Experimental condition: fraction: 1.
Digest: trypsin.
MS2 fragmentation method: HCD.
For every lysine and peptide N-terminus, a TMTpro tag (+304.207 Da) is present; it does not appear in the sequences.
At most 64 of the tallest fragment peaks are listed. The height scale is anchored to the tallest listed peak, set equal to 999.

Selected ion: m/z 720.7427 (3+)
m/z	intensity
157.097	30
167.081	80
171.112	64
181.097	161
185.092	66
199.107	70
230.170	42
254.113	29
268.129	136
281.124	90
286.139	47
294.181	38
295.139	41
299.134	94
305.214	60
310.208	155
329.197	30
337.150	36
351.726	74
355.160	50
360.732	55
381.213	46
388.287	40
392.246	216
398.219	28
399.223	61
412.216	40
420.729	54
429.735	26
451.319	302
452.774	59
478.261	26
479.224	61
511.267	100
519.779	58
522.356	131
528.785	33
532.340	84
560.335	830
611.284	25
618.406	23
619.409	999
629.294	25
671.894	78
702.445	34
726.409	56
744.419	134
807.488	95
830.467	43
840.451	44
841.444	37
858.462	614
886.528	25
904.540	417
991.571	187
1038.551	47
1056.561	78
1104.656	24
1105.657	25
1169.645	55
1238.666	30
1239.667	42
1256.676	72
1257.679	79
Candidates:
1) SPAPSNPTLSPSTPAK | 0.99
Backbone bonds with an ion: 12 of 15 | Neutral mass: 2159.206 Da
Peak labels: int PS-CO 157.097, int PS-H2O 167.081, int PT-CO 171.112, int PT-H2O 181.097, int PS 185.092, int PT 199.107, int PST-H2O 268.129, int PSN-H2O 281.124, int PST 286.139, int PSN 299.134, cleaved tag 305.214, y3^2 310.208, y4-H2O^2 351.726, y4^2 360.732, b1 392.246, int PTLS 399.223, y1 451.319, y6^2 452.774, y2 522.356, a3 532.340, b3 560.335, y3 619.409, y4-H2O 702.445, b5-H2O 726.409, b5 744.419, y5 807.488, a6 830.467, b6-H2O 840.451, b6 858.462, y6-H2O 886.528, y6 904.540, y7 991.571, b8-H2O 1038.551, b8 1056.561, y8 1104.656, y8+i 1105.657, b9 1169.645, b10-H2O 1238.666, b10-H2O+i 1239.667, b10 1256.676, b10+i 1257.679